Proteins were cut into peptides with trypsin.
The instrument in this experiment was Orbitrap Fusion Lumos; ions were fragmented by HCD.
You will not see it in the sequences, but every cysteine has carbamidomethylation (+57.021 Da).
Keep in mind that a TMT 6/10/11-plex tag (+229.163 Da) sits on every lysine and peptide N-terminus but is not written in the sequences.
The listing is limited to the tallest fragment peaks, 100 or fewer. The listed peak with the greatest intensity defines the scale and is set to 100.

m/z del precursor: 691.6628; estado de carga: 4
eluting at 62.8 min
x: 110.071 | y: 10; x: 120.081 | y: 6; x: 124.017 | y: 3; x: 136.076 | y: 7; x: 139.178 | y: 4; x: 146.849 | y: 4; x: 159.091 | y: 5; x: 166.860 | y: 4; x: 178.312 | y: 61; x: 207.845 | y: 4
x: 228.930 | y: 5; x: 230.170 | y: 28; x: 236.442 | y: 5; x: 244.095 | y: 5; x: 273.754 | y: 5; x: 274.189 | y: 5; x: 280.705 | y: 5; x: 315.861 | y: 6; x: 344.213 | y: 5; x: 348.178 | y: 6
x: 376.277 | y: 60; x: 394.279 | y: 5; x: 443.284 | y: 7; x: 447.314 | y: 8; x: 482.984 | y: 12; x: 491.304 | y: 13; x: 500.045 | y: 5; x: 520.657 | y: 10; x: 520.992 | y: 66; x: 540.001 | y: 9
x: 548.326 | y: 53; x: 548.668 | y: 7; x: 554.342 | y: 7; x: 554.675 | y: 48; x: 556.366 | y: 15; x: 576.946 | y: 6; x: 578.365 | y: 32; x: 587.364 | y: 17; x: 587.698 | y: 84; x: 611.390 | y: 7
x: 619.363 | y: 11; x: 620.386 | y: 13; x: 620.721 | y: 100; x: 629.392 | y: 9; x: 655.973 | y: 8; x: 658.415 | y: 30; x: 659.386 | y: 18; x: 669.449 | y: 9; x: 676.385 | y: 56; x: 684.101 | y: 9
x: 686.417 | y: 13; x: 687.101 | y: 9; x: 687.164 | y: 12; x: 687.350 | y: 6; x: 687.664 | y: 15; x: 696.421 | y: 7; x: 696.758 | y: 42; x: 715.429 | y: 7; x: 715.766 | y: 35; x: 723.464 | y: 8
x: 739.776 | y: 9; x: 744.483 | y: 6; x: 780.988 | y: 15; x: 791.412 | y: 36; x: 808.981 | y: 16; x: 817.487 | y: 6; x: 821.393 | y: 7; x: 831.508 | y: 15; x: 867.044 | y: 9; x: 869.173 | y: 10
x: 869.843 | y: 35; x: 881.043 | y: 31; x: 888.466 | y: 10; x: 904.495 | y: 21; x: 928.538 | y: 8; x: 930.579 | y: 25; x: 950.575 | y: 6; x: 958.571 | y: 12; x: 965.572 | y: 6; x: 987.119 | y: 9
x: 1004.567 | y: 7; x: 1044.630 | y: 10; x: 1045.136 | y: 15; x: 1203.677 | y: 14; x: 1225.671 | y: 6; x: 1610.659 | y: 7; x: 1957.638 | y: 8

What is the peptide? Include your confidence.
KVTVSKDDTVVLDGAGDK
Confidence: firm

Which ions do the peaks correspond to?
mz,ion
230.170,tag ion
244.095,DGA internal
376.277,y1
394.279,b3 2+
491.304,y2
520.992,b8 3+
548.326,y3
554.675,b9 3+
587.698,b10 3+
619.363,y4
620.721,b11 3+
658.415,b12 3+
676.385,y5
687.164,precursor-H2O 4+
696.758,b13 3+
715.766,b14 3+
723.464,b7 2+
780.988,b8 2+
791.412,y6
831.508,b9 2+
881.043,b10 2+
904.495,y7
930.579,b11 2+
987.119,b12 2+
1044.630,b13 2+
1045.136,b13 2+ 13C
1203.677,y10